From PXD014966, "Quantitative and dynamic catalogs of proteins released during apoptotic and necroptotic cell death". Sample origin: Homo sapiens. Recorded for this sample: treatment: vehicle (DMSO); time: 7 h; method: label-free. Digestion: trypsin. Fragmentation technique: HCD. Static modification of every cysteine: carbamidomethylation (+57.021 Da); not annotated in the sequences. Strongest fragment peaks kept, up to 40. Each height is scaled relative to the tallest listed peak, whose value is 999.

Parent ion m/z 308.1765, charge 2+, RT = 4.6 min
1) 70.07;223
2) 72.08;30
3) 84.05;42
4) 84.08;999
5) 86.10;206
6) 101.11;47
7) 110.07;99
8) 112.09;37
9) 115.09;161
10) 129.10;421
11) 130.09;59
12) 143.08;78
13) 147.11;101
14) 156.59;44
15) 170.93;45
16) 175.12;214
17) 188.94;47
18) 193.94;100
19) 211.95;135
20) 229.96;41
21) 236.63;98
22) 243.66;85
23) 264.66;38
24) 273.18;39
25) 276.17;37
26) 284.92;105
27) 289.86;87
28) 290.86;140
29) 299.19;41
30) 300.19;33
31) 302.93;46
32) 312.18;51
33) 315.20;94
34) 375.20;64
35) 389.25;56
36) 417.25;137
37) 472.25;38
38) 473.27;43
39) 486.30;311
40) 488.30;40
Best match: AASAPAK (75%) / none of these (25%)
Neutral mass: 614.338 Da
Peaks accounted for: y1 (147.11) | y3 (315.20) | y5 (473.27) | b2 (143.08) | y1-H2O (129.10) | y1-NH3 (130.09) | a2 (115.09) | immonium P (70.07) | immonium K-NH3 (84.08) | immonium K (101.11)